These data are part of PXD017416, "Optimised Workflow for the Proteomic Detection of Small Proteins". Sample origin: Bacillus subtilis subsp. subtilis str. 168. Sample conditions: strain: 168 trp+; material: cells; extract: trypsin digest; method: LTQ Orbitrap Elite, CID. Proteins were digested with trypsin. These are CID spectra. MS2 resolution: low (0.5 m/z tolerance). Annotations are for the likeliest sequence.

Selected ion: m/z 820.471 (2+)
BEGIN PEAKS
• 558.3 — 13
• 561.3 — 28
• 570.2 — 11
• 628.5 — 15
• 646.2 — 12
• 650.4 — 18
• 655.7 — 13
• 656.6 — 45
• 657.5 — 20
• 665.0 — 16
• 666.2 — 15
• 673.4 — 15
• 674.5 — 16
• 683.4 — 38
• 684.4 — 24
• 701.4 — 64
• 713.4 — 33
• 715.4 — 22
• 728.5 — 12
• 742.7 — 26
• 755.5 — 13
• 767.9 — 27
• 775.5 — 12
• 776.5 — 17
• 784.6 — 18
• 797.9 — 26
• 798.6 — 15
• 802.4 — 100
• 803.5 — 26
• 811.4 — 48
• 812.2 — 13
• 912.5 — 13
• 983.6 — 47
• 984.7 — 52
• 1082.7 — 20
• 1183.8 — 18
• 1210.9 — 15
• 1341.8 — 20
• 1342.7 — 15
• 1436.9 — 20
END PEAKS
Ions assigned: b9 984.7, parent-H2O++ 811.4, y9 983.6, y6 656.6, y13 1341.8, y10 1082.7, b13 1436.9, y11 1183.8, y7 784.6, b11 1210.9, y13 M+1 1342.7, y8 912.5, b5 558.3, b7 728.5
Interpretation: [Carbamidomethyl]-KLSATVAQQPELIGK
Probability correct: 0.60
Competing matches: K[Carbamidomethyl]LSATVAQQPELIGK, 0.05; none of these, 0.35
The peaks do not settle the modification site.
Observed mass: 1638.927 Da